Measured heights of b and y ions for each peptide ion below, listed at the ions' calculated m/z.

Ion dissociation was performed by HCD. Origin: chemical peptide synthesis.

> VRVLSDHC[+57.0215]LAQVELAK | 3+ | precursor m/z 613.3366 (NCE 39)
147.113 58 y1
218.150 22 y2
256.177 5 b2
331.234 12 y3
355.245 2 b3
404.227 29 b7 2+
460.277 9 y4
468.329 6 b4
484.243 59 b8 2+
540.785 35 b9 2+
555.361 3 b5
559.345 6 y5
576.303 49 b10 2+
584.811 21 y10 2+
640.332 48 b11 2+
670.388 100 b6
687.404 4 y6
689.867 8 b12 2+
754.388 3 b13 2+
758.441 12 y7
807.447 28 b7
871.525 5 y8
967.478 3 b8
1031.555 2 y9
1080.562 3 b9
1151.599 6 b10

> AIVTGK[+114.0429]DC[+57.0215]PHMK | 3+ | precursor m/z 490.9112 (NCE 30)
147.113 17 y1
185.128 42 b2
278.153 15 y2
284.197 4 b3
415.212 10 y3
512.265 25 y4
515.234 22 y7 2+
543.745 52 y8 2+
594.268 100 y9 2+
597.290 4 b10 2+
643.803 70 y10 2+
672.296 19 y5
787.323 30 y6
1029.460 6 y7
1086.482 19 y8
1187.530 4 y9

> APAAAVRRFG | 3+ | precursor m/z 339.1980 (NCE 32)
169.097 7 b2
240.134 2 b3
311.171 1 b4
353.211 2 y6 2+
379.209 2 y3
388.730 19 y7 2+
424.248 100 y8 2+
472.775 26 y9 2+
847.490 1 y8

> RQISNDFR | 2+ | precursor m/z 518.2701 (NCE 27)
175.119 3 y1
322.187 100 y2
714.353 75 b6
861.421 3 b7
879.432 3 y7